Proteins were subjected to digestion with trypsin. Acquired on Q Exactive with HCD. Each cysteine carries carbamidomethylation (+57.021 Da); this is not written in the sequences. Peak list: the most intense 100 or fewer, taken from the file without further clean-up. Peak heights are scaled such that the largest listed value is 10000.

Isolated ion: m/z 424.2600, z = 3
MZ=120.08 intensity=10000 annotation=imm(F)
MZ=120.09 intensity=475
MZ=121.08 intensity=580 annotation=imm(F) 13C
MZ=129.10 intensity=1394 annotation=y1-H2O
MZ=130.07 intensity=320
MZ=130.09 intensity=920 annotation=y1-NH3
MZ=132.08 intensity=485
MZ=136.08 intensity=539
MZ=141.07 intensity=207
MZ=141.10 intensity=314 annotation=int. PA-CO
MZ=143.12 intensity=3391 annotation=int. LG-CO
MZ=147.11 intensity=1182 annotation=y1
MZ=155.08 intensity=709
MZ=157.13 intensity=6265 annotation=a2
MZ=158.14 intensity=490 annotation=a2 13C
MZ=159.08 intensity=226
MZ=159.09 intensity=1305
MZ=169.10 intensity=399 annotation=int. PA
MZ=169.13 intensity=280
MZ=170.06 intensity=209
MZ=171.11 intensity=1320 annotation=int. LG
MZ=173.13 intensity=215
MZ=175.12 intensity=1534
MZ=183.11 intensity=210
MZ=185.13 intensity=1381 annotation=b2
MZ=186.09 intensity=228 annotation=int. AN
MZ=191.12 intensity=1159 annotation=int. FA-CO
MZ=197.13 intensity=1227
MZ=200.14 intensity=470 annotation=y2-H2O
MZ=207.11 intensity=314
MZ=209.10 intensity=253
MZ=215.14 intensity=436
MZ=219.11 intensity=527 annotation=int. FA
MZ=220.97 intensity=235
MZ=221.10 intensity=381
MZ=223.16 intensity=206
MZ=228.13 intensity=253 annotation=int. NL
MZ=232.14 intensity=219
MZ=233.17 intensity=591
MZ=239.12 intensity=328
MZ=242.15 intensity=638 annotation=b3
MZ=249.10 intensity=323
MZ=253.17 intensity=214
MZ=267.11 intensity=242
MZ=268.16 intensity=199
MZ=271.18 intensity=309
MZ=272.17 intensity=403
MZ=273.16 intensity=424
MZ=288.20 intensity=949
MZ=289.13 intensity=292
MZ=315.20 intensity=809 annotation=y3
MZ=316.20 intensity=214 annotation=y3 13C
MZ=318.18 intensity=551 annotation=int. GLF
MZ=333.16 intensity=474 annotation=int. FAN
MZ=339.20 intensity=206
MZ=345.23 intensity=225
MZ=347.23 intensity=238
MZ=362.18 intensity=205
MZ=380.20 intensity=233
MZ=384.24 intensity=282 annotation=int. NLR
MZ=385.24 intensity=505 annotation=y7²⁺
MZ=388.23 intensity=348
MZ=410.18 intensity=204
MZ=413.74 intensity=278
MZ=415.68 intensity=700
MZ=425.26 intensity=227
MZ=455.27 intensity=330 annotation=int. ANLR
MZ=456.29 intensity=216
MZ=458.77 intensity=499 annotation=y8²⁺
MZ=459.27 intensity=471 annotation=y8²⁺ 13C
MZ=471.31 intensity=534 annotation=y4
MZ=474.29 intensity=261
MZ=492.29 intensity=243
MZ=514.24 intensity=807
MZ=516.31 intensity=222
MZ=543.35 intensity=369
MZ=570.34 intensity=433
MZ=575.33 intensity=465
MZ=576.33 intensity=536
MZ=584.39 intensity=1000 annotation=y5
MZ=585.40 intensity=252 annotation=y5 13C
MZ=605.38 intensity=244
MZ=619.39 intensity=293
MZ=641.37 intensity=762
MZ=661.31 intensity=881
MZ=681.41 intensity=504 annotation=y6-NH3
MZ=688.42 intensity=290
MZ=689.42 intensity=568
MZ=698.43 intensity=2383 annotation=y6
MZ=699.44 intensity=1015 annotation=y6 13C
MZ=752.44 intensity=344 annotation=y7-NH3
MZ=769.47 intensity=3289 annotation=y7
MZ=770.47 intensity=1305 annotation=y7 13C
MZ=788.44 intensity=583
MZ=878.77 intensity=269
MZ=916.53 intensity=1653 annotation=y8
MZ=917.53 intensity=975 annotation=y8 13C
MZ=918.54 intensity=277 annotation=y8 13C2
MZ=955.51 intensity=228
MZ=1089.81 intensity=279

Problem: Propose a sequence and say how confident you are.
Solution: ALGLFANLRPAK
How sure: confident
Close rivals: n/a

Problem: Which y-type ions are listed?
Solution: y1, y3, y4, y5, y6, y7 and y8.

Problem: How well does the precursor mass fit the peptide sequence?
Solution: We calculate m/z 424.2592, so the error is +1.9 ppm.